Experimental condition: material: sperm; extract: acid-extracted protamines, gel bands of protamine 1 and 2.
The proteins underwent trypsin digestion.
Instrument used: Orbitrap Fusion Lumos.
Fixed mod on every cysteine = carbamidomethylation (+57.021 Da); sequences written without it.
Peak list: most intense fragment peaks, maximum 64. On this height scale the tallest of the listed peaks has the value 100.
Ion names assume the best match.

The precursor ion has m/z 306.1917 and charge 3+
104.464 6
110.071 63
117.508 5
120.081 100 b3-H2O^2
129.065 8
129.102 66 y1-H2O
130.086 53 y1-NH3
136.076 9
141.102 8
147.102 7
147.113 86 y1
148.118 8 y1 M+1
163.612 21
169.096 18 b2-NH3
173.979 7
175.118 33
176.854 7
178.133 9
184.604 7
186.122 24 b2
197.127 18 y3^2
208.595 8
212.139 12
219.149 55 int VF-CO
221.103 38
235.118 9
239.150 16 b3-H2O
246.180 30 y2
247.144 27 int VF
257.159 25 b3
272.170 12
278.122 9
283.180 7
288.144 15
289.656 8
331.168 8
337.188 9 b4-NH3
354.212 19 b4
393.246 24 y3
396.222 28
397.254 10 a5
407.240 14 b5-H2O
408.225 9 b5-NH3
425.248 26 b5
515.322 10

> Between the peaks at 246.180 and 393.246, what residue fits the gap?
Delta = 147.066; match: phenylalanine (F) (residue mass 147.068).

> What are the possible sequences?
GKAPAVFVK (near certain, 99%)

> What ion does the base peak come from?
Peak at m/z 120.081, assigned b3-H2O^2: the first 3 residues (GKA), charge 2+ after loss of water.